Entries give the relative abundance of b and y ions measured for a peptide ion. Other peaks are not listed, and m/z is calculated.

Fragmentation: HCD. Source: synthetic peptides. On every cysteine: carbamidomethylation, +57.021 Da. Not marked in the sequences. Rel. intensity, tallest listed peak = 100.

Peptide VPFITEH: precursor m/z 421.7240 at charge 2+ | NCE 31
156.077:94 = y1
197.128:15 = b2
285.119:29 = y2
344.197:9 = b3
372.190:100 = y6 2+
386.167:55 = y3
499.251:66 = y4
646.320:75 = y5
743.372:20 = y6

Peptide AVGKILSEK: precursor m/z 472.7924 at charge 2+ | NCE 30
147.113:15 = y1
171.113:27 = b2
228.134:3 = b3
276.155:4 = y2
356.229:2 = b4
359.229:4 = y6 2+
363.187:15 = y3
387.740:43 = y7 2+
437.274:27 = y8 2+
469.313:7 = b5
476.271:17 = y4
582.397:4 = b6
589.356:29 = y5
669.429:2 = b7
717.451:7 = y6
774.472:100 = y7
798.472:4 = b8
873.540:3 = y8

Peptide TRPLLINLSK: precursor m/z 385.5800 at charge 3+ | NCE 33
147.113:20 = y1
234.145:59 = y2
258.156:19 = b2
287.682:1 = y5 2+
291.192:3 = b5 2+
347.229:21 = y3
355.209:3 = b3
461.272:47 = y4
468.293:100 = b4
574.356:28 = y5
581.377:97 = b5
687.440:3 = y6
694.461:4 = b6
808.504:3 = b7

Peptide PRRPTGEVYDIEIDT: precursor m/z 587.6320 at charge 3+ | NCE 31
120.066:14 = y1
235.092:13 = y2
447.251:2 = b8 2+
528.783:2 = b9 2+
586.296:46 = b10 2+
642.838:19 = b11 2+
707.360:100 = b12 2+
763.902:15 = b13 2+
821.415:19 = b14 2+

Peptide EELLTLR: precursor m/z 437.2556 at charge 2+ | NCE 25
175.119:9 = y1
251.671:4 = y4 2+
259.092:16 = b2
288.203:18 = y2
308.213:8 = y5 2+
372.177:4 = b3
389.251:100 = y3
502.335:62 = y4
615.419:45 = y5
744.461:3 = y6

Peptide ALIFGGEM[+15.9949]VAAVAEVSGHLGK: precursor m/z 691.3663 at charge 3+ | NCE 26
185.128:38 = b2
204.134:4 = y2
298.213:28 = b3
317.218:2 = y3
445.281:4 = b4
449.243:2 = y9 2+
502.302:1 = b5
511.299:5 = y5
598.331:9 = y6
692.866:4 = y14 2+
697.399:7 = y7
757.388:3 = y15 2+
785.898:12 = y16 2+
814.409:68 = y17 2+
826.442:11 = y8
887.943:100 = y18 2+
897.479:24 = y9
944.485:27 = y19 2+
996.547:11 = y10
1067.584:11 = y11
1138.621:12 = y12
1237.690:4 = y13

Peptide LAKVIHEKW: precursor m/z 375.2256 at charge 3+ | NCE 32
185.128:20 = b2
205.097:49 = y1
300.150:21 = y4 2+
313.223:5 = b3
333.192:63 = y2
356.692:8 = y5 2+
406.227:10 = y6 2+
412.292:22 = b4
460.290:3 = b8 2+
462.235:36 = y3
470.274:30 = y7 2+
505.793:33 = y8 2+
599.294:100 = y4
712.378:56 = y5
811.446:66 = y6
939.541:4 = y7

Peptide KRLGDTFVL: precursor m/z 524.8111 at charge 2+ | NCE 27
132.102:12 = y1
231.170:22 = y2
285.203:3 = b2
336.195:1 = b6 2+
409.730:44 = b7 2+
459.264:100 = b8 2+
570.336:9 = b5
671.383:5 = b6
818.452:42 = b7
917.520:13 = b8

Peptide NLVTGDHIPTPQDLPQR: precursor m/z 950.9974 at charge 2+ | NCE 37
175.119:9 = y1
228.134:21 = b2
327.203:12 = b3
400.230:15 = y3
428.250:2 = b4
513.314:52 = y4
600.299:4 = b6
628.341:2 = y5
737.358:28 = b7
756.400:1 = y6
850.442:8 = b8
853.453:12 = y7
954.500:2 = y8
1051.553:100 = y9
1164.637:11 = y10
1301.696:9 = y11
1473.745:3 = y13
1574.792:6 = y14
1673.861:1 = y15

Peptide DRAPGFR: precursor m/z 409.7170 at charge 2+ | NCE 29
175.119:23 = y1
238.634:7 = y4 2+
272.135:8 = b2
343.172:7 = b3
352.204:100 = y6 2+
379.209:7 = y3
476.262:34 = y4
497.247:13 = b5
547.299:30 = y5
644.315:14 = b6

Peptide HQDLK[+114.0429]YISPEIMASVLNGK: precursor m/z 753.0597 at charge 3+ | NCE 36
147.113:32 = y1
204.134:29 = y2
266.125:52 = b2
318.177:72 = y3
381.152:47 = b3
431.261:45 = y4
494.236:42 = b4
550.280:18 = b8 2+
617.362:58 = y6
688.399:70 = y7
736.374:81 = b5
819.439:100 = y8
899.437:66 = b6
932.523:54 = y9
1012.521:37 = b7
1061.566:33 = y10
1099.553:20 = b8
1158.619:42 = y11
1245.651:19 = y12

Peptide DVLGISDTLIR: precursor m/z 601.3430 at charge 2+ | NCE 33
175.119:12 = y1
215.103:77 = b2
288.203:4 = y2
328.187:13 = b3
385.208:34 = b4
401.287:3 = y3
409.243:3 = y7 2+
494.295:4 = y9 2+
498.292:2 = b5
502.335:25 = y4
617.362:15 = y5
704.394:94 = y6
817.478:21 = y7
874.499:100 = y8
987.583:31 = y9

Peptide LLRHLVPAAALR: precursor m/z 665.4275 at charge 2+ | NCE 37
175.119:89 = y1
227.175:14 = b2
288.203:8 = y2
359.240:4 = y3
366.748:12 = b6 2+
383.277:48 = b3
415.274:6 = b7 2+
430.277:4 = y4
450.793:20 = b8 2+
474.293:17 = y9 2+
486.311:20 = b9 2+
501.314:4 = y5
520.335:8 = b4
521.830:11 = b10 2+
552.343:15 = y10 2+
598.367:100 = y6
608.885:5 = y11 2+
633.419:18 = b5
697.436:59 = y7
732.488:55 = b6
810.520:57 = y8
900.578:6 = b8
947.578:93 = y9
971.615:12 = b9
1042.652:22 = b10
1155.736:12 = b11